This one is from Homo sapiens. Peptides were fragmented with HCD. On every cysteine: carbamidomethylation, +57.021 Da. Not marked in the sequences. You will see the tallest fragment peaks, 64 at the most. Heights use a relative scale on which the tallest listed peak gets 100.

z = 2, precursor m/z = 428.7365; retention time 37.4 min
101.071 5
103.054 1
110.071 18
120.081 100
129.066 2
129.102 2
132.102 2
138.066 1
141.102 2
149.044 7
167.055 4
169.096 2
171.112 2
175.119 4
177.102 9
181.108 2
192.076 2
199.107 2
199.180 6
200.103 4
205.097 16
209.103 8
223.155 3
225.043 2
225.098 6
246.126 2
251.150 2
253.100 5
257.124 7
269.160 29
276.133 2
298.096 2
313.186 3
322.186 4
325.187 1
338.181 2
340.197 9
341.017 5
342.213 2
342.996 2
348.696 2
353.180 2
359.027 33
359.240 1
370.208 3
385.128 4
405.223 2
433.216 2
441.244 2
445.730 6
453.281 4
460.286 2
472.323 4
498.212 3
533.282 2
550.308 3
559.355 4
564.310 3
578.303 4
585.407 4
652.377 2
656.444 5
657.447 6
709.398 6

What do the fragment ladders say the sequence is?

The precursor, m/z 428.7365 with charge state 2+, has neutral mass 855.458 Da.

y ladder from the C-terminus, baseline water + proton = 19.018:
y1 132.102: +113.084 = L/I
y2 269.160: +137.058 = H
y3 340.197: +71.037 = A
y4 453.281: +113.084 = L/I
y6 652.377: +199.096 = perhaps A + Q (order unknown)
y7 709.398: +57.021 = G
Remainder from the last y ion to MH+: 147.07 = F

Stepping through the b ions from the N-terminus, beginning from a proton (1.007):
b2 205.097: +204.090 = perhaps F + G (order unknown)
b3 276.133: +71.036 = A

From b 276.133, y 453.281 and the neutral mass: 128.06 = Q

The matched sequence, FGAQLAHI, has a theoretical mass of 855.460 Da. Telling L from I takes more than these masses.

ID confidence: secure
Explained peaks: y1 = 132.10 | y2 = 269.16 | y3 = 340.20 | y4 = 453.28 | y6 = 652.38 | y7 = 709.40 | b2 = 205.10 | b3 = 276.13 | y2-H2O = 251.15 | y3-H2O = 322.19 | y5-NH3 = 564.31 | a2 = 177.10 | internal-GA = 129.07 | internal-AH-CO = 181.11 | internal-AQ = 200.10 | internal-AH = 209.10 | internal-GAQ = 257.12 | internal-AQL = 313.19 | internal-GAQL = 370.21 | immonium Q = 101.07 | immonium H = 110.07 | immonium F = 120.08